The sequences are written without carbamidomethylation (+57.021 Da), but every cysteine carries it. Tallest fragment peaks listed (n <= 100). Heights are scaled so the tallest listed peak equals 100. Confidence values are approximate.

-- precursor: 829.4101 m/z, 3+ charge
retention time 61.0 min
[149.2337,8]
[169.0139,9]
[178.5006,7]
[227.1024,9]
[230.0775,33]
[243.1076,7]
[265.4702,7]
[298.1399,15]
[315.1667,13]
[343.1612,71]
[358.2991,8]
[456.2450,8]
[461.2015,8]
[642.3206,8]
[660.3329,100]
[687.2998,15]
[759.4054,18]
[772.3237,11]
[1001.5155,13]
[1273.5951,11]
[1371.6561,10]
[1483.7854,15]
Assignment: NDILPEAYSPLGSQNQVPTTGER
Probability: 90%
Chemical formula: C106H168N30O39; Calculated mass: 2485.2085 Da; Precursor error: -0.0 ppm; Matched intensity: 75%; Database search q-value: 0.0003; Precursor neutral mass: 2485.208 Da
Marked peaks: 660.3329 [y6] | 343.1612 [b3] | 230.0775 [b2] | 759.4054 [y7] | 298.1399 [internal PEA] | 315.1667 [a3] | 1001.5155 [y9] | 227.1024 [internal PE] | 461.2015 [internal PEAY] | 642.3206 [y6-H2O] | 456.2450 [b4] | 243.1076 [internal QN]

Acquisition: The study's record names Lathyrus oleraceus and Aspergillus oryzae RIB40. The sample: material: aqueous extract of colonized pea; time: 7 days; medium: whole yellow pea (solid-state fermentation). Peptides were generated by digestion with trypsin. Instrument of acquisition: Orbitrap Exploris 480.